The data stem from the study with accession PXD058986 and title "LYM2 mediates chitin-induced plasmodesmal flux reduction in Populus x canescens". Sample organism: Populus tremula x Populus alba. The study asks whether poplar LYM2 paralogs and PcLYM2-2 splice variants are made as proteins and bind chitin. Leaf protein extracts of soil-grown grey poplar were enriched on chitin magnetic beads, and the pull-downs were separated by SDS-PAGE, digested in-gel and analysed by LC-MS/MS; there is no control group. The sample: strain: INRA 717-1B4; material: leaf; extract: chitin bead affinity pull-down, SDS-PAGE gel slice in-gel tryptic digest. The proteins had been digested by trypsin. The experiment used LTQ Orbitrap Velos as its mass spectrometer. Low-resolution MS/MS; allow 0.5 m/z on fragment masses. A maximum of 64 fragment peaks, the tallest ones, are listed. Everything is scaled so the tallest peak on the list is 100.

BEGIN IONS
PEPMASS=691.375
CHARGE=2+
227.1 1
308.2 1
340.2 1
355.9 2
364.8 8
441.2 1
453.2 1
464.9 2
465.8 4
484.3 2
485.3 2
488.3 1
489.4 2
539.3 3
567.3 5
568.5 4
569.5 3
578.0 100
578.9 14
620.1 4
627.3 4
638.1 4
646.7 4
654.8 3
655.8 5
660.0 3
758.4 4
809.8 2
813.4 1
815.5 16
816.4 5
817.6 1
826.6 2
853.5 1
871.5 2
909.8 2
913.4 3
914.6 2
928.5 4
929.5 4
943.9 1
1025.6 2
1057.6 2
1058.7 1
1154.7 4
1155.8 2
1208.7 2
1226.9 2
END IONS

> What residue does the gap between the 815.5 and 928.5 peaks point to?
gap=113.0; residue=leucine or isoleucine (L/I); residue mass=113.1

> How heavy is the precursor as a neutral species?
Using (m/z − 1.00728) × 2, the mass is 1380.735 Da.

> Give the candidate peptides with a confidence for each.
AGVPELGAAQELAR [near certain]

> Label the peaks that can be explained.
539.3 [a6], 567.3 [b6], 578.0 [y11++], 627.3 [y12++], 655.8 [y13++], 758.4 [y7], 815.5 [y8], 816.4 [y8 isotope], 928.5 [y9], 1154.7 [y11], 1155.8 [y11 isotope]

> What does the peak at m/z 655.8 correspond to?
The ion y13++ accounts for m/z 655.8: the last 13 residues (GVPELGAAQELAR), charge 2+.

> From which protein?
NAD(P)-binding domain-containing protein (POPTR_001G244800, A9PH50, Populus trichocarpa), residues 129 to 142; number of other genes with the same peptide: 1.

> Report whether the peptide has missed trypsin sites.
Count: 0.